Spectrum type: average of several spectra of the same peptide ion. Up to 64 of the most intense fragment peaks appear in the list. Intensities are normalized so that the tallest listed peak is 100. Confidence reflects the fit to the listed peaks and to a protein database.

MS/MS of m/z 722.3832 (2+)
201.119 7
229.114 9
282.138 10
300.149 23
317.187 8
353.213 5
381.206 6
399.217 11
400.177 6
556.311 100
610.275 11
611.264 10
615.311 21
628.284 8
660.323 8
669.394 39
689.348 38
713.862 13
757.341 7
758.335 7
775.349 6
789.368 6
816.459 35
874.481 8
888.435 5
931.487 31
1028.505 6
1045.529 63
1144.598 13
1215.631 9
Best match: EVAVNDFLPAAAAR (0.99)
Molecular formula: C64H102N18O20
Explained intensity: 83%
Order taken from the database: E1-V2, P9-A11, A12-R14
Annotation:
201.119 7 a2
229.114 9 b2
282.138 10 b3-H2O
300.149 23 b3
317.187 8 y3
353.213 5 int(LPAA)
381.206 6 b4-H2O
399.217 11 b4
400.177 6 int(AVND)
556.311 100 y6
610.275 11 b6-H2O
611.264 10 b6-NH3
615.311 21 unknown
628.284 8 b6
660.323 8 unknown
669.394 39 y7
689.348 38 unknown
713.862 13 parent-NH3²⁺
757.341 7 b7-H2O
758.335 7 unknown
775.349 6 b7
789.368 6 unknown
816.459 35 y8
874.481 8 unknown
888.435 5 b8
931.487 31 y9
1028.505 6 y10-NH3
1045.529 63 y10
1144.598 13 y11
1215.631 9 y12

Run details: Species sampled: Zea mays. Tandem mass spectra were obtained by CID.